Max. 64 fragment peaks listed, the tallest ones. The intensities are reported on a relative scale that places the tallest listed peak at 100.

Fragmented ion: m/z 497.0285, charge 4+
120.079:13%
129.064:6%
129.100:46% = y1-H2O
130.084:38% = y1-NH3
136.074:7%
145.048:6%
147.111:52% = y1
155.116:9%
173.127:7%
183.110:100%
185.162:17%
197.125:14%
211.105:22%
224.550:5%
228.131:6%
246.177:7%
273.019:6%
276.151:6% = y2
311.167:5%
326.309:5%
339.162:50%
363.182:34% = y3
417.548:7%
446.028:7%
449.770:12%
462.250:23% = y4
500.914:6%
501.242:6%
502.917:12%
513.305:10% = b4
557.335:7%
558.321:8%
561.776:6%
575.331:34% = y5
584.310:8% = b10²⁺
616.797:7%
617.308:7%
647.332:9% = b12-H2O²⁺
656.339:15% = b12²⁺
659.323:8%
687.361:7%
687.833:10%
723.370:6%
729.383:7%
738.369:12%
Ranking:
1. LRKDPLESIDSGVLVSEK - strong, 90%
Chemical formula: C86H149N23O30; Error: +0.4 ppm; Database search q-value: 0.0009; Neutral mass: 1984.085 Da

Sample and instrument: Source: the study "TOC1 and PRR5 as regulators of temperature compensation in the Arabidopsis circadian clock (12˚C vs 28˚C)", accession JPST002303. The biological source of the sample is Arabidopsis thaliana. Peptides were produced with trypsin as the protease. MS instrument: Orbitrap Exploris 480 | fragmentation: HCD.